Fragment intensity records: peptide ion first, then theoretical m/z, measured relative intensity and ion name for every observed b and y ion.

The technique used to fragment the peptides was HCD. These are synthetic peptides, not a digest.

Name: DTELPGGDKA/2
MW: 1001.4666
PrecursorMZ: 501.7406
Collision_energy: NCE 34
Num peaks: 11
217.082 20 b2
218.150 9 y2
272.640 12 y6 2+
333.177 3 y3
346.124 28 b3
390.198 5 y4
447.220 10 y5
459.209 2 b4
544.273 100 y6
657.357 12 y7
786.399 7 y8

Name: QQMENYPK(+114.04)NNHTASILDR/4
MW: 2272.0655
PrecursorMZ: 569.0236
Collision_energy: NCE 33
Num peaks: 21
175.119 22 y1
257.124 6 b2
290.146 4 y2
403.230 16 y3
456.749 4 y8 2+
493.927 19 y12 3+
516.314 6 y4
517.208 3 b4
548.281 7 y13 3+
570.791 8 y10 2+
603.346 26 y5
629.310 5 y15 3+
631.250 7 b5
674.383 43 y6
691.860 21 y11 2+
740.387 100 y12 2+
775.431 29 y7
821.918 6 y13 2+
912.490 6 y8
1026.533 6 y9
1140.576 8 y10

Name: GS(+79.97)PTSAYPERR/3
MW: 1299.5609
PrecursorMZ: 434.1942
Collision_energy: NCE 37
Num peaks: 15
166.114 18 y2 2+
175.119 41 y1
225.027 2 b2
279.161 22 y4 2+
331.220 17 y2
360.693 14 y5 2+
396.212 17 y6 2+
439.728 52 y7 2+
460.263 2 y3
490.251 100 y8 2+
538.778 11 y9 2+
557.315 26 y4
720.379 5 y5
791.416 3 y6
878.448 3 y7

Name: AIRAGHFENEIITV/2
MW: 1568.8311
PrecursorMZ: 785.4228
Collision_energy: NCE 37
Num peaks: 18
110.071 1 Imm-H
118.086 2 y1
185.128 1 b2
219.134 14 y2
341.230 5 b3
377.211 14 b7 2+
412.267 2 b4
441.733 31 b8 2+
469.288 4 b5
498.754 64 b9 2+
563.275 100 b10 2+
606.347 32 b6
619.817 8 b11 2+
753.415 9 b7
882.458 10 b8
996.501 5 b9
1125.544 19 b10
1238.628 4 b11

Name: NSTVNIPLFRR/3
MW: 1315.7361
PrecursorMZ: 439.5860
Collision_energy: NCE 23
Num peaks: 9
202.082 15 b2
303.130 1 b3
344.716 16 y5 2+
401.258 6 y6 2+
458.280 50 y7 2+
507.814 62 y8 2+
558.338 100 y9 2+
601.854 42 y10 2+
688.425 2 y5

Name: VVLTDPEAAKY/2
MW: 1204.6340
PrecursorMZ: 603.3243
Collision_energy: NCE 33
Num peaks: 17
182.081 4 y1
199.144 79 b2
310.176 22 y2
312.228 8 b3
339.676 4 y6 2+
381.213 11 y3
397.190 2 y7 2+
413.276 2 b4
452.250 14 y4
504.256 2 y9 2+
528.303 1 b5
581.293 3 y5
678.346 100 y6
793.373 19 y7
894.420 35 y8
1007.504 64 y9
1106.573 7 y10

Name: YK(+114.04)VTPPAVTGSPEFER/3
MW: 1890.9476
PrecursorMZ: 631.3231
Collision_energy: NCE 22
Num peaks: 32
136.074 4 Imm-Y
175.119 3 y1
339.166 22 y5 2+
352.192 13 b5 2+
382.682 9 y6 2+
400.719 11 b6 2+
406.208 6 b2
436.237 32 b7 2+
451.230 2 y3
461.717 18 y8 2+
485.771 41 b8 2+
505.277 6 b3
511.251 9 y9 2+
536.295 39 b9 2+
564.806 8 b10 2+
580.273 4 y4
606.325 16 b4
608.322 14 b11 2+
643.822 11 y12 2+
677.325 76 y5
703.377 8 b5
764.357 34 y6
821.379 96 y7
871.467 100 b7
922.427 82 y8
970.536 44 b8
1021.495 11 y9
1071.583 4 b9
1092.532 5 y10
1128.605 2 b10
1189.585 2 y11
1215.637 4 b11